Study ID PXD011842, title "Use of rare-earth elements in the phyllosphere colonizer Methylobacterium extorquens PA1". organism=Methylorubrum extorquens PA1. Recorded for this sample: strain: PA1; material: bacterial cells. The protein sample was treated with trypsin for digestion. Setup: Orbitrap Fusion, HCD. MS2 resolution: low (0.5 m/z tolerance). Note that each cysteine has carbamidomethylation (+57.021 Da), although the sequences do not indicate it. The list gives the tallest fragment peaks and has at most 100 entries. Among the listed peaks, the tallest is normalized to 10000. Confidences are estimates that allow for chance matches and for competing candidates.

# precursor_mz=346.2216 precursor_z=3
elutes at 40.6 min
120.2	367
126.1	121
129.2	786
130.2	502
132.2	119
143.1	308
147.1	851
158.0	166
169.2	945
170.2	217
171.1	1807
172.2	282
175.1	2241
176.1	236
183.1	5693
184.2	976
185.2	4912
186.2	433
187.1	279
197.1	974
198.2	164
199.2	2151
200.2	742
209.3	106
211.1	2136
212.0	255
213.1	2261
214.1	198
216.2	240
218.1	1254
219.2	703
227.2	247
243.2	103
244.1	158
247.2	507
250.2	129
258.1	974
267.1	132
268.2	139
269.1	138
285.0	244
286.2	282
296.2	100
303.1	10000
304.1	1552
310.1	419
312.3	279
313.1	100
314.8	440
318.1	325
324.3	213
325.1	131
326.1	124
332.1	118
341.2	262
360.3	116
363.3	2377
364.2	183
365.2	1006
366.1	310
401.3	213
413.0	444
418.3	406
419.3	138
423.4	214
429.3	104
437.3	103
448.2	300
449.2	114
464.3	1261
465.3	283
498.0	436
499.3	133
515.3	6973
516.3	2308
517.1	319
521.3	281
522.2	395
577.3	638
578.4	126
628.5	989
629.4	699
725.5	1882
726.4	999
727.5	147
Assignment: LVVPLPDKR, 99%
Mods: none
Formula: C48H85N13O12
Mass error: -1.1 ppm
Matched intensity: 51%
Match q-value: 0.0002
Residues whose order the peaks leave open: L1-V2
Ions assigned: 175.1: y1+, 303.1: y2+, 418.3: y3+, 515.3: y4+, 258.1: y4++, 628.5: y5+, 314.8: y5++, 725.5: y6+, 363.3: y6++, 213.1: b2+, 312.3: b3+, 286.2: y2-NH3+, 401.3: y3-NH3+, 185.2: a2+, 419.3: y3+ 13C, 516.3: y4+ 13C, 726.4: y6+ 13C